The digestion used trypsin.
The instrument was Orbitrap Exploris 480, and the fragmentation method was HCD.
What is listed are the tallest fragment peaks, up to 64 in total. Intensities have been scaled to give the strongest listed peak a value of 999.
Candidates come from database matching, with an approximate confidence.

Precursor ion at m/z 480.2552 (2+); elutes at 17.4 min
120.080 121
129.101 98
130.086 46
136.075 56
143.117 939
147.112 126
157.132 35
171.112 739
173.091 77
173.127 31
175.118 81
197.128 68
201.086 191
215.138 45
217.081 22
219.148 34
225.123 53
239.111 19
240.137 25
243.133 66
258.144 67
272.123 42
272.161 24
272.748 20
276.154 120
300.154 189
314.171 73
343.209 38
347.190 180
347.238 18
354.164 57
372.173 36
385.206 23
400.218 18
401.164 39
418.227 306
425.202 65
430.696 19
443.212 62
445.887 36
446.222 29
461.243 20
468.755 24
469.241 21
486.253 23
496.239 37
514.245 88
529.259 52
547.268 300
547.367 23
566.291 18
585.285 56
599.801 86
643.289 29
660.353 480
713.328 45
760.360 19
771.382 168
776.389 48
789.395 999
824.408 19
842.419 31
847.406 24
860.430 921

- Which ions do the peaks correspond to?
  y1 (147.112); y2 (276.154); y3 (347.190); y4 (418.227); y5 (547.268); y6 (660.353); y7 (789.395); y8 (860.430); b2 (171.112); b3 (300.154); y1-H2O (129.101); y1-NH3 (130.086); y2-H2O (258.144); y4-H2O (400.218); y5-H2O (529.259); y7-H2O (771.382); y8-H2O (842.419); a2 (143.117); a3 (272.161); internal AE-CO (173.091); internal AE (201.086); internal EL-CO (215.138); internal EL-H2O (225.123); internal EL (243.133); internal EAA (272.123); internal AEL (314.171); internal ELE-H2O (354.164); internal ELE (372.173); internal LEAA (385.206); internal EAAE (401.164); internal AELE (443.212)

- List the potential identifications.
  VAELEAAEK (0.99)

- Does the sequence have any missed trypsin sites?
  No.

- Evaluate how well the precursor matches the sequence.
  The mass error is -1.3 ppm, as the calculated m/z is 480.2558.

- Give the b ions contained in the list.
  b2 and b3.

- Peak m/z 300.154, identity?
  The signal at m/z 300.154 corresponds to b3, namely the first 3 residues (VAE), charge 1+.